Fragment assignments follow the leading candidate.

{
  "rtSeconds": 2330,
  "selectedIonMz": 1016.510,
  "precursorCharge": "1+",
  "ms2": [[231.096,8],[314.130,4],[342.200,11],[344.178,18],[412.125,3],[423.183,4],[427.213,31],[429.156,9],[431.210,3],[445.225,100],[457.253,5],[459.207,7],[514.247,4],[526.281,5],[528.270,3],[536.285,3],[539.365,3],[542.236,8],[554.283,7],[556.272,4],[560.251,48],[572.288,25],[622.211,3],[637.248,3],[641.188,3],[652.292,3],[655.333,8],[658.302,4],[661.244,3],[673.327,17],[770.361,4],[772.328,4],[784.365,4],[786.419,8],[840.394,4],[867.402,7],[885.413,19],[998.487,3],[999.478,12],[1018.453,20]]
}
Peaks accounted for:
231.096 b2
314.130 internal-PDT
342.200 internal-ILD
344.178 b3
427.213 y4-H2O
429.156 internal-DPDT
445.225 y4
542.236 y5-H2O
554.283 b5-H2O
560.251 y5
572.288 b5
673.327 y6
784.365 b7
786.419 y7
867.402 b8-H2O
885.413 b8
998.487 p-H2O
999.478 p-NH3
Possible peptides: {"TEILDPDTL": "very strong, 99%"}
PTMs: none
Molecular formula: C44H73N9O18
Intensity explained: 76%
Bond coverage: 6 of 8
Order not shown by the fragments: T1-E2, P6-D7

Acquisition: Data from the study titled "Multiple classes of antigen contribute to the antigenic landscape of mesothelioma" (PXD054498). The material is from Homo sapiens. Sample conditions: material: pleural effusion cells; clinical group: epithelioid malignant pleural mesothelioma; extract: HLA class I peptides (W6/32 immunoprecipitation). Proteolytic digestion was not part of the sample preparation. Spectra were acquired on Bruker Daltonics timsTOF series.